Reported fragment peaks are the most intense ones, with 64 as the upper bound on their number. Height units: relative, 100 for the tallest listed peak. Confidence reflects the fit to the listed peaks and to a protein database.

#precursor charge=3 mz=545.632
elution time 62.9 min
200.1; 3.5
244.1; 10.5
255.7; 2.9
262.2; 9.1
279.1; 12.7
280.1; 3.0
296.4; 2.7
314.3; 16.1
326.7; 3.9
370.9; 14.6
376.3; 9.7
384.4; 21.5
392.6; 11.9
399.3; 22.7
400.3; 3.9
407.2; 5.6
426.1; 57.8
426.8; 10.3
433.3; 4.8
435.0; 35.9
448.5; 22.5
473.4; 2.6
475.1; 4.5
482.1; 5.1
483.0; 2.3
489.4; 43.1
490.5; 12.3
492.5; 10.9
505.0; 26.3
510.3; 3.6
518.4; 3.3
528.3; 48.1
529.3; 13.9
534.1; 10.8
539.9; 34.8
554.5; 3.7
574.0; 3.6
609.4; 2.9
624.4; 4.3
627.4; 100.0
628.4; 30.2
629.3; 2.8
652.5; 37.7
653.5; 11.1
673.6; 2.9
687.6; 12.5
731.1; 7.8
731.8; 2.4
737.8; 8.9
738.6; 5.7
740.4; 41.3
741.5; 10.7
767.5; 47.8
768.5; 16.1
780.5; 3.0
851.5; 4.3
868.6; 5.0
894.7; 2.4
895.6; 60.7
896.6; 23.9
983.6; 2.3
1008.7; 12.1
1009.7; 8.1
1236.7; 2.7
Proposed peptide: [TMTpro]-ALYDQIVEHSR (99%)
PTMs: a TMTpro tag on the N-terminus
Molecular formula: C66[13C]7H116N18[15N]2O22
Theoretical neutral mass: 1633.8749 Da
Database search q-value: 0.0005
Precursor neutral mass: 1633.874 Da
Ion assignments: y3²⁺ 200.1; y2 262.2; y5²⁺ 314.3; y6²⁺ 370.9; b1 376.3; b4²⁺ 384.4; y3 399.3; y3+i 400.3; y7²⁺ 435.0; b5²⁺ 448.5; b2 489.4; b2+i 490.5; y8²⁺ 492.5; b6²⁺ 505.0; y4-H2O 510.3; y4 528.3; y4+i 529.3; precursor-H2O³⁺ 539.9; b7²⁺ 554.5; y9²⁺ 574.0; y5-H2O 609.4; a3 624.4; y5 627.4; y5+i 628.4; b3 652.5; b3+i 653.5; b9²⁺ 687.6; b10²⁺ 731.1; y6 740.4; y6+i 741.5; b4 767.5; b4+i 768.5; y7-NH3 851.5; y7 868.6; b5 895.6; b5+i 896.6; y8 983.6; b6 1008.7; b6+i 1009.7; b8 1236.7

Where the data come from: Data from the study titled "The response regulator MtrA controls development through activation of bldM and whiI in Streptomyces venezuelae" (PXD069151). organism=Streptomyces venezuelae. Mycelium from 5-day agar colonies lysed (SDS, French press, boiling), methanol/chloroform precipitated, trypsin digested, TMT16plex (12 channels) labelled, pooled, high-pH reversed-phase fractionated, analysed on Orbitrap Eclipse with RTS. Experimental condition: strain: NRRL B-65442; material: mycelium from agar colonies; time: 5 days; mixed channels: wild type and mtrA deletion, each on MYM agar and R2YE agar; genome: NZ_CP018074.1. The protease used was trypsin. Instrument = Orbitrap Eclipse; fragmentation = CID. MS2 resolution: low (0.5 m/z tolerance).